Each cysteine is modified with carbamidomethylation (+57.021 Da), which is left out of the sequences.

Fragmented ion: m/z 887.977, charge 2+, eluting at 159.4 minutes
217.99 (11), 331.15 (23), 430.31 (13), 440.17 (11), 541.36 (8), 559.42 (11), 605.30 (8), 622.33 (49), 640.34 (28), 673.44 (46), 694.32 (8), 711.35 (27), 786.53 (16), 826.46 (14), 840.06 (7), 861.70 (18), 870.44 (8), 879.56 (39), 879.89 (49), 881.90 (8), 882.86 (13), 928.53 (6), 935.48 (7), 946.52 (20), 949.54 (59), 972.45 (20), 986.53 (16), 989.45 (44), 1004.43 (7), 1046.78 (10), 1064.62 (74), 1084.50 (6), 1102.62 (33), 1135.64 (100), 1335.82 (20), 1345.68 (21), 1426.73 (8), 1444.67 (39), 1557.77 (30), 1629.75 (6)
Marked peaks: 217.99 is y2, 331.15 is y3, 430.31 is y4, 559.42 is y5, 673.44 is y6, 786.53 is y7, 949.54 is y8, 1064.62 is y9, 1135.64 is y10, 1335.82 is y12, 440.17 is b4, 640.34 is b6, 711.35 is b7, 826.46 is b8, 989.45 is b9, 1102.62 is b10, 1345.68 is b12, 1444.67 is b13, 1557.77 is b14, 622.33 is b6-H2O, 694.32 is b7-NH3, 972.45 is b9-NH3, 1084.50 is b10-H2O, 1426.73 is b13-H2O, 541.36 is b5 or y5-H2O, 879.89 is p-NH3++
Ranking:
  NPEVTVADYLNEVIAK (0.95)
Calculated mass: 1773.9149 Da; Cleavages seen: 10 of 15; Protein's organism: Desulfococcus multivorans; Order not fixed by the main ion series: N1-V4, T5-V6, A15-K16

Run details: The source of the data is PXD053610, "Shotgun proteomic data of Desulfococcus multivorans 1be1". The sample analysed here came from Desulfococcus multivorans DSM 2059. Recorded for this sample: strain: 1be1 (DSM 2059); material: cells; extract: whole-cell lysate, tryptic digest (soluble proteins, shotgun). Digestion was done with trypsin. These spectra were measured on Bruker Daltonics amaZon series. Fragment masses are of low resolution, good to about 0.5 m/z.